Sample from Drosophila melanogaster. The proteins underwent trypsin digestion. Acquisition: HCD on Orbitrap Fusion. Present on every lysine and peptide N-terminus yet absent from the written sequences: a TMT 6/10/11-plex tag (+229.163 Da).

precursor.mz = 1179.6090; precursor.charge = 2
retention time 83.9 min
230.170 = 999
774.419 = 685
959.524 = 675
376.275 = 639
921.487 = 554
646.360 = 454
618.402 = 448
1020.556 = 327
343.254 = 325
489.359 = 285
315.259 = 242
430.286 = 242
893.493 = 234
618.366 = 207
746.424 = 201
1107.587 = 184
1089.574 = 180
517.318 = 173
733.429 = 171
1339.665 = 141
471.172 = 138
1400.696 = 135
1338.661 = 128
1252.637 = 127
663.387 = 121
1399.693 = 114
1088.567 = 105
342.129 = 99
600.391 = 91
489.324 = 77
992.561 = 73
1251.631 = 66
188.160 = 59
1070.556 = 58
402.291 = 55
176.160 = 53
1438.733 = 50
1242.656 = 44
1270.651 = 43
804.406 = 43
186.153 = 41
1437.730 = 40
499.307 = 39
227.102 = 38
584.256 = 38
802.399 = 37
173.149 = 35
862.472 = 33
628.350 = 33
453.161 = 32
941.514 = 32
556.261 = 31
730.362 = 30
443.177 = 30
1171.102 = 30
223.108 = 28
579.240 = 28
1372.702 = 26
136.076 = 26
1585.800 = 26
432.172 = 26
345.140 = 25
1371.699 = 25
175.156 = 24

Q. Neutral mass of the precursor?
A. First m/z − 1.00728, then × 2: 2357.203 Da.

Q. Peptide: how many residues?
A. The peptide is 16 residues long.

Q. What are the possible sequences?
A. LSSEQFVSYEPEDEIK
How sure: almost certain
Not ruled out: nothing close

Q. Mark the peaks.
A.
376.275 → y1+
489.359 → y2+
618.402 → y3+
733.429 → y4+
862.472 → y5+
959.524 → y6+
1088.567 → y7+
1251.631 → y8+
1338.661 → y9+
1437.730 → y10+
343.254 → b1+
430.286 → b2+
517.318 → b3+
646.360 → b4+
774.419 → b5+
921.487 → b6+
1020.556 → b7+
1107.587 → b8+
1270.651 → b9+
1399.693 → b10+
600.391 → y3-H2O+
941.514 → y6-H2O+
1070.556 → y7-H2O+
499.307 → b3-H2O+
628.350 → b4-H2O+
1089.574 → b8-H2O+
1252.637 → b9-H2O+
315.259 → a1+
402.291 → a2+
489.324 → a3+
618.366 → a4+
746.424 → a5+
893.493 → a6+
992.561 → a7+
1242.656 → a9+
1371.699 → a10+
1171.102 → precursor-NH3++
227.102 → int. EP
342.129 → int. PED
345.140 → int. SEQ
432.172 → int. SSEQ
471.172 → int. EPED
584.256 → int. PEDEI
136.076 → immonium Y
230.170 → cleaved tag
1339.665 → y9+ 13C
1372.702 → a10+ 13C
1400.696 → b10+ 13C
1438.733 → y10+ 13C